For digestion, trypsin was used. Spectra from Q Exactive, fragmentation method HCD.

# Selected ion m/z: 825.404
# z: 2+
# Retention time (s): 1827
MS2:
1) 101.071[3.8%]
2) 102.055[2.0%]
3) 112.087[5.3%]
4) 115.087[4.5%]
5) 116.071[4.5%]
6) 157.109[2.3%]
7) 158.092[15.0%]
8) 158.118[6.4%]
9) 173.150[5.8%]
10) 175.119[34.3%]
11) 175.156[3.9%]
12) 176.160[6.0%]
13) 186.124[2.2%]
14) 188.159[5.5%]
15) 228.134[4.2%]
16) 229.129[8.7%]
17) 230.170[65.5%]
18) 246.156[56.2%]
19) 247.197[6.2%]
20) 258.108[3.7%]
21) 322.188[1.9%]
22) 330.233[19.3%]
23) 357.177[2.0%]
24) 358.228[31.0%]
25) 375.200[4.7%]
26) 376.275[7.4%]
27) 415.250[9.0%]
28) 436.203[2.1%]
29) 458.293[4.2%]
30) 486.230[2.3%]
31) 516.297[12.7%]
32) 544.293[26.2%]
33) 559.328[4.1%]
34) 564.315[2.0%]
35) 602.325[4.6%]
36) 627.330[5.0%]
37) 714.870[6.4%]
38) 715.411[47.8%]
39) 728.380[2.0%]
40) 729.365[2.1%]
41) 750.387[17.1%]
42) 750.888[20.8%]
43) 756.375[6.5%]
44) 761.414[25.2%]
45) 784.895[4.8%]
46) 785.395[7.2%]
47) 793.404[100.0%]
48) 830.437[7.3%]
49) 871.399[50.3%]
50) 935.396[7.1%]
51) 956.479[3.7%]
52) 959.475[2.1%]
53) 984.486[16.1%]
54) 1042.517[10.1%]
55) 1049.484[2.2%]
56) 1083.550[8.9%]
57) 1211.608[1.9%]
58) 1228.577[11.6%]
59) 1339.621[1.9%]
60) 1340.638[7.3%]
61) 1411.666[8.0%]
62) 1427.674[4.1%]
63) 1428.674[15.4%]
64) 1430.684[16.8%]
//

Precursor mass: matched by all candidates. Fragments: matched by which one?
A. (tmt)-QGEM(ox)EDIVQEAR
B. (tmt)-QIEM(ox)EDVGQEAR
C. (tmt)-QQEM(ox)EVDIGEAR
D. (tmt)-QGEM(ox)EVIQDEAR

A, namely (tmt)-QGEM(ox)EDIVQEAR. Compare the matched b and y ions: 11 for A, 4 for B, 4 for C and 8 for D.

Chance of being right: 99%
Assignments: y1 175.119, y2 246.156, y3 375.200, y5 602.325, y6 715.411, y7 830.437, y8 959.475, b1 358.228, b2 415.250, b3 544.293, b6 935.396, y1-H2O 157.109, y1-NH3 158.092, y2-NH3 229.129, y4-NH3 486.230, y9-CH4SO 1042.517, y11-CH4SO 1228.577, b4-CH4SO 627.330, b5-CH4SO 756.375, b6-CH4SO 871.399, b7-CH4SO 984.486, b8-CH4SO 1083.550, b9-CH4SO 1211.608, a1 330.233, a3 516.297, parent-CH4SO^2 793.404, int(VQE) 357.177, Imm-Q 101.071, Imm-E 102.055, Imm-R-NH3 112.087, cleaved tag 230.170